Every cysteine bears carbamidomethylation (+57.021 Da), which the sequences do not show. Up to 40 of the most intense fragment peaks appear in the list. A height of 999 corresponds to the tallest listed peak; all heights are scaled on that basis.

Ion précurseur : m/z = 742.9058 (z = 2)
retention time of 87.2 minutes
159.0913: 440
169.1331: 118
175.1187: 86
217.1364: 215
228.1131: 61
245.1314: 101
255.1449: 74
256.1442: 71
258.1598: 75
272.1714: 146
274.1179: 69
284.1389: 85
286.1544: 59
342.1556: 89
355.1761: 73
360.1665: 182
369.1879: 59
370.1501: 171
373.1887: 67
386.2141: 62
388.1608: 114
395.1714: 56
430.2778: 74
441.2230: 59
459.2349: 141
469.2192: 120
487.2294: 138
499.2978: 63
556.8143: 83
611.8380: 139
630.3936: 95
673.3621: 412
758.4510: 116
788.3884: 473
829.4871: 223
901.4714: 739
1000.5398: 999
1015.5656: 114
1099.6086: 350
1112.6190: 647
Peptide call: IMQPWAQTVVVGR, 0.99
Mods: none
Formula: C67H109N19O17S
Monoisotopic mass: 1483.7970 Da
Intensity explained: 35%
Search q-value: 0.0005
Precursor neutral mass: 1483.797 Da
Cleavage: one end was not made by the enzyme
Peak annotations:
y10 1112.6190
immonium W 159.0913
y8 829.4871
a2 217.1364
y11-18^2 611.8380
int. WAQT 487.2294
y7 758.4510
y9 1015.5656
b2 245.1314
y6 630.3936
y1 175.1187
y10^2 556.8143
y4 430.2778
b3-18 355.1761
b3 373.1887

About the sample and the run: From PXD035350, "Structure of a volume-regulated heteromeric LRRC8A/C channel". Organisms in this study: Homo sapiens and Mus musculus. The protein sample was treated with trypsin for digestion. Mass spectrometer used: Orbitrap Exploris 480.